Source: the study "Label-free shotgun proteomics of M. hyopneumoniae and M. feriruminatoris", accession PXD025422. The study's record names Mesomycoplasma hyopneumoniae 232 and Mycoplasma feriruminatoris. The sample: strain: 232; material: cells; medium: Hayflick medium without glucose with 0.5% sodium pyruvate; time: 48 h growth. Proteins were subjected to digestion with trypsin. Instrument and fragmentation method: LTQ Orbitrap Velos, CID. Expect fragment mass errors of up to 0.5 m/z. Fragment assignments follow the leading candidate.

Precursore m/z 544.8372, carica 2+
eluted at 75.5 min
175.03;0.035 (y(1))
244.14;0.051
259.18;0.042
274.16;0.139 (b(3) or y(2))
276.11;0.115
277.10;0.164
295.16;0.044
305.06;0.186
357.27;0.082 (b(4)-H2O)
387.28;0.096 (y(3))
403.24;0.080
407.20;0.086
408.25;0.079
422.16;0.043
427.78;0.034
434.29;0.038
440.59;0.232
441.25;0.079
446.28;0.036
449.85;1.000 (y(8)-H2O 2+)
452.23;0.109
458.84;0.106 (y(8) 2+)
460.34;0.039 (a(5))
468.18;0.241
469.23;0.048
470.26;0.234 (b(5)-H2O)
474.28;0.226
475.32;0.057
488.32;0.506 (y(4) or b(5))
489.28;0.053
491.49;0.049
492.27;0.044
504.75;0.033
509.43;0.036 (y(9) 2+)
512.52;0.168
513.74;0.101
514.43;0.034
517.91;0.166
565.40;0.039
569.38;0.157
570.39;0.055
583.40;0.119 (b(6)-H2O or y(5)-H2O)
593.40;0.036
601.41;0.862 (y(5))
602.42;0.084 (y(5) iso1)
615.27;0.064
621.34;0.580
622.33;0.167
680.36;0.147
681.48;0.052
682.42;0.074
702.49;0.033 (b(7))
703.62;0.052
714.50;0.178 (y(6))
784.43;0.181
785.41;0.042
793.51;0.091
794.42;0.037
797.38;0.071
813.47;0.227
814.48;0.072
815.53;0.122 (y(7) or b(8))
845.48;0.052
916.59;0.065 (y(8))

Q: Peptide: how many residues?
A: A total of 10 residues.

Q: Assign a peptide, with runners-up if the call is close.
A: ATTTILTLVR
Estimated probability: 0.99

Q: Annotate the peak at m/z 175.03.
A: m/z 175.03 is due to y(1), that is, the last residue (R), charge 1+.

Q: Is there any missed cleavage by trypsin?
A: No missed cleavages.